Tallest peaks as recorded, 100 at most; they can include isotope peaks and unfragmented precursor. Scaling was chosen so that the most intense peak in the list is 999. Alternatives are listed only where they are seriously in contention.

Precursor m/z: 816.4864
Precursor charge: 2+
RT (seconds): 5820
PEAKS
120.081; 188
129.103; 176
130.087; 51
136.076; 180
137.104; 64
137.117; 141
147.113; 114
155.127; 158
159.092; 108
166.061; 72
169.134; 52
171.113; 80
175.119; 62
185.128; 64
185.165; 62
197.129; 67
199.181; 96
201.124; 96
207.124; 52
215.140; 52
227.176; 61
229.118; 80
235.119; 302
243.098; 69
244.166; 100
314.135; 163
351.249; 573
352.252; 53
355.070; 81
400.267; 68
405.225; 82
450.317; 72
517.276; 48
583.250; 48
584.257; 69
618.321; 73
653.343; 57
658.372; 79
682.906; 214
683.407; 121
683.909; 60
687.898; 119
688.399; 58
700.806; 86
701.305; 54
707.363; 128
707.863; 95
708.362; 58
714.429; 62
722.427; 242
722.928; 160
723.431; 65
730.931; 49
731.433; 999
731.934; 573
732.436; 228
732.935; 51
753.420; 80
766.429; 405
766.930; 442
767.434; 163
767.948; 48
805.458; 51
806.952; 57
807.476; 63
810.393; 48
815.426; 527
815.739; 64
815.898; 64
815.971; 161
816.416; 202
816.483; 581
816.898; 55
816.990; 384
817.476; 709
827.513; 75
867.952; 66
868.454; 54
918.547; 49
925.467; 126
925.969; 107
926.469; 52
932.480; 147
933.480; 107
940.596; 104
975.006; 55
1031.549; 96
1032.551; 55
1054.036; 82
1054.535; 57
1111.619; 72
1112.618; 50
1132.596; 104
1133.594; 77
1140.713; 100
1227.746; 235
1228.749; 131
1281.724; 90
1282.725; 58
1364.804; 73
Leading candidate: VAPHSSIILTYVPVK[Label:13C(6)15N(2)] [firm]
Modifications: a heavy SILAC label on K15 | Monoisotopic mass: 1630.9538 Da | Precursor mass error: +2.7 ppm | Protein: alpha-glucosidase (CD98hc, A0A0B4KGE4) | Residues: 613-627 | Observed mass: 1630.958 Da
Fragment ions:
  731.433 y13^2
  816.483 precursor^2
  351.249 y3
  731.934 y13^2 iso1
  816.990 precursor^2 iso1
  722.427 y13-H2O^2
  1227.746 y11
  732.436 y13^2 iso2
  682.906 y12^2
  136.076 imm(Y)
  722.928 y13-H2O^2 iso1
  155.127 y1
  137.117 y1-H2O
  1228.749 y11 iso1
  683.407 y12^2 iso1
  940.596 y8
  1140.713 y10
  1281.724 b12
  405.225 b4
  171.113 b2
  827.513 y7
  1364.804 y12
  450.317 y4
  723.431 y13-H2O^2 iso2
  807.476 precursor-H2O^2
  714.429 y6
  683.909 y12^2 iso2
  1282.725 b12 iso1
  352.252 y3 iso1
  732.935 y13^2 iso3
  805.458 b8
  918.547 b9

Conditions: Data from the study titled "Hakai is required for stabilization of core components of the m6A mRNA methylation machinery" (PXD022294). Organism: Drosophila melanogaster. The sample: strain: S2R+; material: cells; silac mix: Hakai knockdown (heavy) vs lacZ control knockdown (light), forward. Proteins were proteolysed with trypsin. Fragmentation was carried out by HCD, with Q Exactive Plus as the instrument.